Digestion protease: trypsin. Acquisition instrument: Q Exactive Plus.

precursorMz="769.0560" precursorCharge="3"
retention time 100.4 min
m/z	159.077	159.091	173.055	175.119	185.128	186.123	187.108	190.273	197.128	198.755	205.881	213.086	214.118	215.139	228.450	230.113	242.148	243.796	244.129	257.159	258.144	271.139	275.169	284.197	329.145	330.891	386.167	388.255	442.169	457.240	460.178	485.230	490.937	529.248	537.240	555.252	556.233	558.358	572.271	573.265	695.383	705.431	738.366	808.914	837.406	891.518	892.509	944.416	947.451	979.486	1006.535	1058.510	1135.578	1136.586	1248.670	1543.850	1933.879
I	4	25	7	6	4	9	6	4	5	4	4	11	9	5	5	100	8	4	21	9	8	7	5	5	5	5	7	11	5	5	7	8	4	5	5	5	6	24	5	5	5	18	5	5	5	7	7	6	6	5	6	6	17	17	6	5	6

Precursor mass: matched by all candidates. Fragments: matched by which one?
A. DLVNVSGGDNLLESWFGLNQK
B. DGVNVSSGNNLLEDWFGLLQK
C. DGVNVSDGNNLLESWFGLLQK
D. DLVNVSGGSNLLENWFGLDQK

It's B: DGVNVSSGNNLLEDWFGLLQK. Matched b and y fragment ions: 2 for A, 13 for B, 9 for C and 1 for D.

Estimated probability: 99%
What each peak is: imm(W) = 159.091; y5 = 558.358; a3 = 244.129; y6 = 705.431; y9 isotope = 1136.586; y9 = 1135.578; y3 = 388.255; y2-H2O = 257.159; b5 = 485.230; y2-NH3 = 258.144; b4 = 386.167; y7 = 891.518; int GVN = 271.139; b2 = 173.055; y8 = 1006.535; y10 = 1248.670; b10 = 944.416; b6 = 572.271; a5 = 457.240; y2 = 275.169; b6-NH3 = 555.252; int GLL = 284.197